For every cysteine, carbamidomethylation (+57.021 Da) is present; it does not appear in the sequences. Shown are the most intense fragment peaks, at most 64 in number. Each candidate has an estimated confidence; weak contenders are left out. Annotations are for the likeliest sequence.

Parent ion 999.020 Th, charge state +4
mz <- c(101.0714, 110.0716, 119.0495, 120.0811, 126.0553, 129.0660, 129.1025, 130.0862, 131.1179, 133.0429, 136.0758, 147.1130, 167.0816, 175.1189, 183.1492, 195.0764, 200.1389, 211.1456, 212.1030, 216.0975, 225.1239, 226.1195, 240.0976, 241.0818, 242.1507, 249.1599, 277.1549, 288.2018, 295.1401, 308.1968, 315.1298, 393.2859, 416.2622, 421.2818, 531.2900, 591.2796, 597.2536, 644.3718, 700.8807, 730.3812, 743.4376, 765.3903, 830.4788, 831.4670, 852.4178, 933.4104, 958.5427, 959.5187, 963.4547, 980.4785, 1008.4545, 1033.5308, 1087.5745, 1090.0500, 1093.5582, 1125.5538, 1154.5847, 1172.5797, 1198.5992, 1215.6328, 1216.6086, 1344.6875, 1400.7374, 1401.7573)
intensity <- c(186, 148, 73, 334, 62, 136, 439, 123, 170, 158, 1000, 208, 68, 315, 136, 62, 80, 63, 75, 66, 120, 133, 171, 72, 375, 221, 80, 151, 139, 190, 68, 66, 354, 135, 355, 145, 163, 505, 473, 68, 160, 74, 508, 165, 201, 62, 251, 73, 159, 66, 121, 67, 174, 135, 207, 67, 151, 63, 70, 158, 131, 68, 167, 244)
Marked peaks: 101.0714 (immonium Q), 110.0716 (immonium H), 120.0811 (immonium F), 175.1189 (y_1), 225.1239 (b_2-NH3), 242.1507 (b_2), 288.2018 (y_2), 416.2622 (y_3), 531.2900 (y_4), 644.3718 (y_5), 743.4376 (y_6), 830.4788 (y_7), 958.5427 (y_8), 1033.5308 (b_18^2+), 1087.5745 (y_9), 1090.0500 (b_19^2+), 1125.5538 (b_10), 1154.5847 (b_30^3+), 1198.5992 (y_10-NH3), 1215.6328 (y_10)
Candidate: LQAEEKAHAFAVQQKEQELQQTLQQEQSVLDQLR isolated at M+1
Probability: 85%
Runners-up: something else [15%]
Modified residues: none | Chemical formula: C171H279N51O59 | From protein: Plectin (PLEC, Q15149) | Position in protein: 2184-2217 | Organism: Homo sapiens | Residues the ladder does not order: L1-Q2, A3-F10, A11-E18, Q20-Q24

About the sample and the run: The sample was taken from Homo sapiens. Recorded for this sample: material: primary fibroblasts; treatment: untreated control; extract: nuclear protein fraction; method: LC-MS/MS Q Exactive, data-dependent, label-free. Protein cleavage by trypsin. The experiment used HCD for fragmentation.